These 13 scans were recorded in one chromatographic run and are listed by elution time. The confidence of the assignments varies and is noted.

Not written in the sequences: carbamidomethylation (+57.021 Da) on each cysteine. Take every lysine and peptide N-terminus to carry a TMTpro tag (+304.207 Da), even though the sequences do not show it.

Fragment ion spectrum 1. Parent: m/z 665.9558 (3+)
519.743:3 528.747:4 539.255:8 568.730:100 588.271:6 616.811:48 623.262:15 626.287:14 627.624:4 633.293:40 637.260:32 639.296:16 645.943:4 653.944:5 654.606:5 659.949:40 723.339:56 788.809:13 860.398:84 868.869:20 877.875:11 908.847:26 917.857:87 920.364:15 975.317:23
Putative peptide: DRDY[Phospho]SDHPSGGSYR, probability 75%; DRDYS[Phospho]DHPSGGSYR, probability 15%
Ion assignments under the best match: b6(2+) (568.730), y8 (860.398), y7 (723.339), precursor-H3PO4(3+) (633.293), precursor-H2O(3+) (659.949), b7(2+) (637.260), y6 (626.287), y13(2+) (788.809), y5 (539.255)

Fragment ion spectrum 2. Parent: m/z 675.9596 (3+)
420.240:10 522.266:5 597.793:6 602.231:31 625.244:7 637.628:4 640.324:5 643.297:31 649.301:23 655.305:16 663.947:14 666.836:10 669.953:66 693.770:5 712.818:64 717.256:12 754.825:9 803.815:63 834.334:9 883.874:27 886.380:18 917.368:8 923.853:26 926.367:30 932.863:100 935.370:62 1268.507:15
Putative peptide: DYGHSSSRDDY[Phospho]PSR, probability 98%
Elemental formula: C75[13C]7H122N23[15N]2O33P
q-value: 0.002
Ion assignments: precursor-H2O(3+) (669.953), b10(2+) (712.818), y13(2+) (803.815), y4 (602.231), precursor-H3PO4(3+) (643.297), b13(2+) (926.367), b9(2+) (655.305), y5 (717.256), b1 (420.240), b11(2+) (834.334), b13-H2O(2+) (917.368), y10(2+) (625.244), b8(2+) (597.793), b3 (640.324), y11(2+) (693.770)

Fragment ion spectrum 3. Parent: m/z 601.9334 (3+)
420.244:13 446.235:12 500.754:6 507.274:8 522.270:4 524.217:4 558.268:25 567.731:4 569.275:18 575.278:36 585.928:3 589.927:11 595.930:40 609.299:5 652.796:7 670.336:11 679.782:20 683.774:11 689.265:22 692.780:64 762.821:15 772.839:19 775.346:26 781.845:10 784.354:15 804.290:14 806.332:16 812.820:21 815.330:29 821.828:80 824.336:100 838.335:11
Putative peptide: DSYSSRDY[Phospho]PSSR, probability 99%
Elemental formula: C66[13C]7H112N19[15N]2O30P
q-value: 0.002
Ion assignments: y11(2+) (692.780), precursor-H2O(3+) (595.930), b7(2+) (558.268), y5 (689.265), b8(2+) (679.782), precursor-H3PO4(3+) (569.275), b11-H2O(2+) (806.332), b10-H2O(2+) (762.821), y6 (804.290), b1 (420.244), y4 (446.235), y11-H2O(2+) (683.774), b3 (670.336), b2 (507.274), b6(2+) (500.754), y9(2+) (567.731), y8(2+) (524.217)

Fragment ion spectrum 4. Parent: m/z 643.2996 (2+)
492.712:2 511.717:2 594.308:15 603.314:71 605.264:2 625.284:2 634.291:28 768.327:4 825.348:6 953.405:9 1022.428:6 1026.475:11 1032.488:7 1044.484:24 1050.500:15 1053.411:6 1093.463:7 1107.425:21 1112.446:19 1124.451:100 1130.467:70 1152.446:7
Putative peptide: GY[Phospho]YGQSAR, probability 95%
Elemental formula: C47[13C]7H82N13[15N]2O19P
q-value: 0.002
Species: Homo sapiens
Ion assignments: precursor-H2O(2+) (634.291), precursor-H3PO4(2+) (594.308), b5 (953.405), b7-H2O (1093.463), b6-H2O (1022.428), b4 (825.348), b3 (768.327), b2 (605.264)

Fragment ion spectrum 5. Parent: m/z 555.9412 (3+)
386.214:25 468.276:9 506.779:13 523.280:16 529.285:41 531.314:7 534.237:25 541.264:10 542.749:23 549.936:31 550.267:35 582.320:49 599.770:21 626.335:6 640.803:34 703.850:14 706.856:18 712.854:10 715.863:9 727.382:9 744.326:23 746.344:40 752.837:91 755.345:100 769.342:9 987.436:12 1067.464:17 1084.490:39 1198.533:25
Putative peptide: YNPY[Phospho]TTRPNR, probability 99%
Elemental formula: C64[13C]7H110N19[15N]2O23P
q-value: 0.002
Species: Homo sapiens
Ion assignments: b2 (582.320), b9(2+) (746.344), y8 (1084.490), precursor-NH3(3+) (550.267), b7(2+) (640.803), precursor-H2O(3+) (549.936), y9 (1198.533), y3 (386.214), y8-NH3(2+) (534.237), y8(2+) (542.749), y9(2+) (599.770), y8-NH3 (1067.464), precursor-H3PO4(3+) (523.280), y7 (987.436), y6-NH3 (727.382), b1 (468.276), y5-NH3 (626.335)

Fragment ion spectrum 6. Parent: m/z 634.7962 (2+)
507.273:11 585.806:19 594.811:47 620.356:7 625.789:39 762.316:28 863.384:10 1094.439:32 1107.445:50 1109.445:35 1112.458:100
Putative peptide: SDLY[Phospho]SSGR, probability 90%
Elemental formula: C44[13C]7H83N12[15N]2O21P
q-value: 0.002
Species: Homo sapiens
Ion assignments: precursor-H2O(2+) (625.789), y6 (762.316), precursor-H3PO4(2+) (585.806), b2 (507.273), b4 (863.384), b3 (620.356)

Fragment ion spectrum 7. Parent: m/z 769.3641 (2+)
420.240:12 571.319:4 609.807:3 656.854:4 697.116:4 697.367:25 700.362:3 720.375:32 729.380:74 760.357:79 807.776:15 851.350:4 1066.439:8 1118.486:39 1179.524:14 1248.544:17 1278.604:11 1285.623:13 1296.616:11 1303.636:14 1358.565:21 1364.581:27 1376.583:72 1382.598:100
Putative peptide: DSTY[Phospho]SQLSPR, probability 90%
Elemental formula: C56[13C]7H102N15[15N]2O25P
Species: Homo sapiens
Ion assignments: precursor-H2O(2+) (760.357), y9 (1118.486), precursor-H3PO4(2+) (720.375), b8-H2O (1248.544), b7 (1179.524), b1 (420.240), b6 (1066.439), b4 (851.350)

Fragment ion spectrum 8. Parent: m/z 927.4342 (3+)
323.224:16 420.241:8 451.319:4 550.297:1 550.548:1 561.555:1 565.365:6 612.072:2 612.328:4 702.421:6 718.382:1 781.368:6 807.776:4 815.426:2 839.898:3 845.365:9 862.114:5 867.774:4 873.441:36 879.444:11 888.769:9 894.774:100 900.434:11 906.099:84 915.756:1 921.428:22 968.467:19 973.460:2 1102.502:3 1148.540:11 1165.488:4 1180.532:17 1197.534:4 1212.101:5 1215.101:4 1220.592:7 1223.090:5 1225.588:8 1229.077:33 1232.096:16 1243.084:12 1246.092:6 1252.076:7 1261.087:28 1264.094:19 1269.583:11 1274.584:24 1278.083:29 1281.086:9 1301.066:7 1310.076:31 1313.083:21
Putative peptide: DM[Oxidation]YDKEY[Phospho]Y[Phospho]SVHNK, probability 80%
Ion assignments: precursor-H3PO4(3+) (894.774), precursor-CH4SO(3+) (906.099), precursor-H2O(3+) (921.428), y9(2+) (968.467), b4 (845.365), b1 (420.241), y3 (702.421), b4-CH4SO (781.368), y2 (565.365), y1 (451.319), b12(2+) (1165.488)

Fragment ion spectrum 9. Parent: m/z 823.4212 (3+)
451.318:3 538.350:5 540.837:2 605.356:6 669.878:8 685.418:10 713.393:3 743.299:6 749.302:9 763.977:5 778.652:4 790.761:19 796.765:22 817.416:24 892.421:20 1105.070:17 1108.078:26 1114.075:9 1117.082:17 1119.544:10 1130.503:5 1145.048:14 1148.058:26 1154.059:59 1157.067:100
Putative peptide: TQNKEESY[Phospho]DFSK, probability 98%
Elemental formula: C87[13C]21H170N19[15N]6O37P
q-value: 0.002
Species: Homo sapiens
Ion assignments: precursor-H2O(3+) (817.416), b9(2+) (892.421), precursor-H3PO4(3+) (790.761), y3 (685.418), b6(2+) (669.878), b5(2+) (605.356), y2 (538.350), y6 (1130.503), y1 (451.318), b7(2+) (713.393), b4(2+) (540.837)

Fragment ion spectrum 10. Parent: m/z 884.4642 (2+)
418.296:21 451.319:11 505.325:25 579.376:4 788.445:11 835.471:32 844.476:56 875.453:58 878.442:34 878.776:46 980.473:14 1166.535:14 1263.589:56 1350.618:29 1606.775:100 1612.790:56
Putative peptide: LSPGESAY[Phospho]QK, probability 99%
Elemental formula: C63[13C]14H125N14[15N]4O26P
Species: Homo sapiens
Ion assignments: precursor-H2O(2+) (875.453), y8 (1263.589), precursor-H3PO4(2+) (835.471), y9 (1350.618), b2 (505.325), b1 (418.296), y7 (1166.535), y5 (980.473), y1 (451.319), b5 (788.445), y2 (579.376)

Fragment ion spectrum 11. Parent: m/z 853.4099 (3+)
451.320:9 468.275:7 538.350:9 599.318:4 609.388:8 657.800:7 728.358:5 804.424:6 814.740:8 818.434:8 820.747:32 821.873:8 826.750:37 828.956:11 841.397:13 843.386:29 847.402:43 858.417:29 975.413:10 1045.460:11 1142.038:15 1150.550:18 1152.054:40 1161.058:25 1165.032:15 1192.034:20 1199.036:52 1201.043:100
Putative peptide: YMEDSTY[Phospho]Y[Phospho]KASK, probability 80%; YMEDST[Phospho]Y[Phospho]YKASK, probability 5%; YMEDS[Phospho]TY[Phospho]YKASK, probability 5%
Species: Homo sapiens
Ion assignments under the best match: precursor-H2O(3+) (847.402), precursor-H3PO4(3+) (820.747), b4 (843.386), y8(2+) (858.417), b9(2+) (975.413), y1 (451.320), y2 (538.350), y3 (609.388), b1 (468.275), b3 (728.358), b2 (599.318)

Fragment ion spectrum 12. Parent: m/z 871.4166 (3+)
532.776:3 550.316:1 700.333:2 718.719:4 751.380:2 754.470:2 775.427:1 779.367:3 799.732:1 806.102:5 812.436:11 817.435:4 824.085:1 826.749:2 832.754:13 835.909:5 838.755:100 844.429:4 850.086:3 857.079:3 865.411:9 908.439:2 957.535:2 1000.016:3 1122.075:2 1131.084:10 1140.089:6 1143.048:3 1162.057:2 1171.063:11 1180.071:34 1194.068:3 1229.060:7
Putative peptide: STGPGAS[Phospho]LGTGYDRKDY[Phospho]V, probability 80%; STGPGAS[Phospho]LGTGY[Phospho]DRKDYV, probability 5%
Species: Homo sapiens
Ion assignments under the best match: precursor-H3PO4(3+) (838.755), precursor-H2O(3+) (865.411), y11(2+) (835.909), y5(2+) (532.776), y10(2+) (779.367), y4 (908.439), b8-H3PO4 (957.535), y8(2+) (700.333), b3 (550.316), b6 (775.427)

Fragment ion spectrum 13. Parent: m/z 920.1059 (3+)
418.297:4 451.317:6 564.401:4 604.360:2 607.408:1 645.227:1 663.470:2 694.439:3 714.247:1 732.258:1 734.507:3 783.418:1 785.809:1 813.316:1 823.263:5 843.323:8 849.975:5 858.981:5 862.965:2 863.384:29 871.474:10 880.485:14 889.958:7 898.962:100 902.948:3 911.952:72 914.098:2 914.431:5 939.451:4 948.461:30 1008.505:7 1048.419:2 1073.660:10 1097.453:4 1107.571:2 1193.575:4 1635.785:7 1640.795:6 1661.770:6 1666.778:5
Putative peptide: TY[Phospho]VDPHTY[Phospho]EDPNQAVLK, probability 90%
Elemental formula: C105[13C]14H184N24[15N]4O42P2
Species: Homo sapiens
Ion assignments: y13(2+) (948.461), b4 (863.384), y7 (1073.660), b10(2+) (843.323), y1 (451.317), precursor-NH3(3+) (914.431), internal PHTY[Phospho]ED (823.263), y13-H2O(2+) (939.451), y2 (564.401), y4 (734.507), precursor-H2O(3+) (914.098), y3 (663.470), b14(2+) (1048.419), b9(2+) (785.809)

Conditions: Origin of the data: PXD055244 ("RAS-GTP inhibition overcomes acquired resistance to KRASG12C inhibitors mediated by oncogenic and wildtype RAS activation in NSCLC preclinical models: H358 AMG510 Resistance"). The specimen is from Homo sapiens. Urea lysis, reduction/alkylation, trypsin digestion, TMTpro labelling; pTyr immunoprecipitation or high-pH reversed-phase fractionation with IMAC phosphopeptide enrichment; nanoLC-MS/MS on a Q Exactive HF-X, top-20 DDA. Recorded for this sample: strain: NCI-H358; material: cells; mixed: parental and AMG510-resistant cells, untreated or AMG510-treated, 3 replicates each. Digest: trypsin.